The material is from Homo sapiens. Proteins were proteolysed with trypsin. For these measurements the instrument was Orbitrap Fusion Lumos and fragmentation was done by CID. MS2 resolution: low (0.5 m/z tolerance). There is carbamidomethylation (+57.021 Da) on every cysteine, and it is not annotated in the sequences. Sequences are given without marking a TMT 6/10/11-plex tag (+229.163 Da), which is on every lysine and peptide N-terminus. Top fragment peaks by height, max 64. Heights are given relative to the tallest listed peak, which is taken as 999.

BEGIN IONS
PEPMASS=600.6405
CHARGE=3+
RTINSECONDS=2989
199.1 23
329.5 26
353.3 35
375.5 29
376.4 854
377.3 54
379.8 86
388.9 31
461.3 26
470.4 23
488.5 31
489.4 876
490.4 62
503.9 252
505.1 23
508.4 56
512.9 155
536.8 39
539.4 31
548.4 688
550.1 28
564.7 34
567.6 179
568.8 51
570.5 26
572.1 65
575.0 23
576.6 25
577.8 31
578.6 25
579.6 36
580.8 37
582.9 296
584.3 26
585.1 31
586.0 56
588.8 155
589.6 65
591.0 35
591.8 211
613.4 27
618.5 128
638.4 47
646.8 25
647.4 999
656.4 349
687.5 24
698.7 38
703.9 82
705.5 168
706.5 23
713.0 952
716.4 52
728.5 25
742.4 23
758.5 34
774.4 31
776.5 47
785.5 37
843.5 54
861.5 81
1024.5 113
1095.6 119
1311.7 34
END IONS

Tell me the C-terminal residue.
Lysine, written K.

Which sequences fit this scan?
* AEDNDSYASEIK [99%]

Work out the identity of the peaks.
647.4: b10-H2O++, 713.0: b11++, 489.4: y2+, 376.4: y1+, 548.4: b8++, 656.4: b10++, 582.9: b9-H2O++, 503.9: b7-H2O++, 591.8: b9++, 705.5: y4+, 512.9: b7++, 618.5: y3+, 1095.6: b8+, 1024.5: b7+, 703.9: b11-H2O++, 861.5: b6+, 490.4: y2+ isotope, 843.5: b6-H2O+, 377.3: y1+ isotope, 776.5: y5+, 353.3: y4++, 1311.7: b10+, 758.5: y5-H2O+, 388.9: y5++, 539.4: b8-H2O++, 774.4: b5+, 461.3: y6-H2O++, 687.5: y4-H2O+, 470.4: y6++, 706.5: y4+ isotope

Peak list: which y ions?
y1, y2, y3, y4, y5 and y6.

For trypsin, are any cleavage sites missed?
No, none.